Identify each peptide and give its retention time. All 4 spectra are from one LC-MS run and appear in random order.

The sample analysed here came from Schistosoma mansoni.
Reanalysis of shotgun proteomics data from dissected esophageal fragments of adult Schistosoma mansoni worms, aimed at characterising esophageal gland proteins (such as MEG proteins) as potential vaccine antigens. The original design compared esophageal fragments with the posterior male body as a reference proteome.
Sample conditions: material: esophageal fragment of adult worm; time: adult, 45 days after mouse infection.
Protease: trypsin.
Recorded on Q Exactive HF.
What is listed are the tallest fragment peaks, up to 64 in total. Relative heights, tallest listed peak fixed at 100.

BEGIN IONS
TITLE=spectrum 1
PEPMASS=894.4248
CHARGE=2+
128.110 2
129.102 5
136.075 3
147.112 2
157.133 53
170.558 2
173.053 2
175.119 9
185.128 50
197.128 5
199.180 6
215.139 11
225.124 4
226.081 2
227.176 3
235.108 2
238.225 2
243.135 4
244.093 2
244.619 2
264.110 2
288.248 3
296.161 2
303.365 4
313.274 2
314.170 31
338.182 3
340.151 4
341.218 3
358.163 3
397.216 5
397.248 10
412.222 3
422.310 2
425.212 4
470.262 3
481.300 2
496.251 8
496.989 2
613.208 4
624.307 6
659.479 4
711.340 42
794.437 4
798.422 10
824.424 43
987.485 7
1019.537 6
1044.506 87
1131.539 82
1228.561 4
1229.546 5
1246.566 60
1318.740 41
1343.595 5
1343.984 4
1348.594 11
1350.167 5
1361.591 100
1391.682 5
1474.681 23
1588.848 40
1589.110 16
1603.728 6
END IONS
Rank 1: AIEIDN[Deamidated]SGYISQASYR
Probability: 0.99
Competing matches: none close
Ion assignments:
y(12): 1361.591
y(9): 1044.506
y(10): 1131.539
y(11): 1246.566
a(2): 157.133
b(2): 185.128
y(7): 824.424
y(6): 711.340
b(3): 314.170
y(13): 1474.681
int IE-CO: 215.139
y(1): 175.119
y(4): 496.251
y(8): 987.485
y(14): 1603.728
y(5): 624.307
y(11)-NH3: 1229.546
y(11)-H2O: 1228.561
int IE: 243.135
y(3): 425.212
int IE-H2O: 225.124
y(2): 338.182
immonium Y: 136.075
b(3)-H2O: 296.161
Elution time: 53.5 minutes

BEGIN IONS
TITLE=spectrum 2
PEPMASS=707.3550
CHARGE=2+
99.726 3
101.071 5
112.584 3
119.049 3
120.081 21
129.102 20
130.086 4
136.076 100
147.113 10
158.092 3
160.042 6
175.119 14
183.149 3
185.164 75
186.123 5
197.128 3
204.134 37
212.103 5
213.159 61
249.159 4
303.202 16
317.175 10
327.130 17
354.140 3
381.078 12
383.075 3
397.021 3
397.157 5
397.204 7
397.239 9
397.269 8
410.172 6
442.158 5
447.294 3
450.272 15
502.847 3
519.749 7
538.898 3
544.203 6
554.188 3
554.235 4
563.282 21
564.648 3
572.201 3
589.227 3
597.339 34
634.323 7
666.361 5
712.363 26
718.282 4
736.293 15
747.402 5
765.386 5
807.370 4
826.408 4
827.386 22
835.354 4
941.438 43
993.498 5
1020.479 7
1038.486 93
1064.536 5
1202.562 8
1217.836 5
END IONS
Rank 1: VLYPNDN[Deamidated]FFVGK
Probability: 0.95
Competing matches: none close
Ion assignments:
immonium Y: 136.076
y(9): 1038.486
a(2): 185.164
b(2): 213.159
y(8): 941.438
y(2): 204.134
y(5): 597.339
y(6): 712.363
y(7): 827.386
immonium F: 120.081
y(1)-H2O: 129.102
int PND: 327.130
y(3): 303.202
y(4): 450.272
int PNDN[Deamidated]FF: 736.293
y(1): 147.113
y(9)-H2O: 1020.479
y(9)++: 519.749
int N[Deamidated]FF: 410.172
int PNDN[Deamidated]: 442.158
int PN: 212.103
y(2)-H2O: 186.123
y(1)-NH3: 130.086
int PNDN[Deamidated]F: 589.227
Elution time: 62.2 minutes

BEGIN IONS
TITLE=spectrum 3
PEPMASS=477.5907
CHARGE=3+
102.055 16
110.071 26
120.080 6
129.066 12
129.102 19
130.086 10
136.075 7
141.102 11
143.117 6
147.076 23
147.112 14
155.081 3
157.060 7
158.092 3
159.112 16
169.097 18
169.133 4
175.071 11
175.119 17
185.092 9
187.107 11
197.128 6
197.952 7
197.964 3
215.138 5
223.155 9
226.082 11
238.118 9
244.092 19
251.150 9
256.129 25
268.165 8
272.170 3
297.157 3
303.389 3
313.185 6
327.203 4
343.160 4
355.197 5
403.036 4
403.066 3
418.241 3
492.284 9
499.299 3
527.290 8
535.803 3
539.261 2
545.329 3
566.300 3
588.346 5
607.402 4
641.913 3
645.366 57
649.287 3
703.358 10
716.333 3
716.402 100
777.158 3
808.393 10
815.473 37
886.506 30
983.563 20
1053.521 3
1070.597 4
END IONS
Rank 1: SSSVSPAVAGGIKDR
Probability: 0.99
Competing matches: none close
Ion assignments:
y(7): 716.402
y(6): 645.366
y(8): 815.473
y(9): 886.506
int SPA: 256.129
a(2): 147.076
y(10): 983.563
b(3)-H2O: 244.092
int PA: 169.097
y(1): 175.119
int SV-CO: 159.112
int AG: 129.066
b(2): 175.071
int SV: 187.107
int PA-CO: 141.102
int SPA-H2O: 238.118
int SP: 185.092
y(10)++: 492.284
int PAV: 268.165
y(11)-NH3++: 527.290
b(2)-H2O: 157.060
y(5): 588.346
int VSPA: 355.197
y(11): 1070.597
b(4)-H2O: 343.160
y(3): 418.241
y(1)-NH3: 158.092
y(11)++: 535.803
Elution time: 28.4 minutes

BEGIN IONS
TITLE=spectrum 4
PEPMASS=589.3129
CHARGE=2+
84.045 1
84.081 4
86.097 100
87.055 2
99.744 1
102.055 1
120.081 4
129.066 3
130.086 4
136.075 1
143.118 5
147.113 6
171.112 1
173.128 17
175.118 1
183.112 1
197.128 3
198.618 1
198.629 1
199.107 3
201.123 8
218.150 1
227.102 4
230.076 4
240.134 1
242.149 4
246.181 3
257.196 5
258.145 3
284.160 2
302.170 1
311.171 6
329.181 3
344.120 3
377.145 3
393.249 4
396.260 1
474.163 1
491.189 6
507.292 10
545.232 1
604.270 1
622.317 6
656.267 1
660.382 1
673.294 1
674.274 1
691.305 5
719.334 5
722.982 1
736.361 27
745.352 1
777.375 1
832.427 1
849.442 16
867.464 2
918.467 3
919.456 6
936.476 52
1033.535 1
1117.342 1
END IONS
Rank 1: AGISLNN[Deamidated]NFVK
Probability: 0.95
Competing matches: none close
Ion assignments:
immonium L/I: 86.097
y(8): 936.476
y(6): 736.361
int IS-CO: 173.128
y(7): 849.442
y(4): 507.292
int IS: 201.123
y(1): 147.113
int NN[Deamidated]NF: 491.189
y(5): 622.317
y(8)-NH3: 919.456
b(4)-H2O: 311.171
int GI-CO: 143.118
y(6)-NH3: 719.334
immonium F: 120.081
b(3): 242.149
int NN[Deamidated]: 230.076
immonium K-NH3: 84.081
y(3): 393.249
y(1)-NH3: 130.086
b(4): 329.181
int GIS: 258.145
y(2): 246.181
y(8)-H2O: 918.467
int NN[Deamidated]N: 344.120
b(2): 129.066
int N[Deamidated]NF: 377.145
immonium N: 87.055
int IS-H2O: 183.112
int GIS-H2O: 240.134
int GI: 171.112
Elution time: 49.1 minutes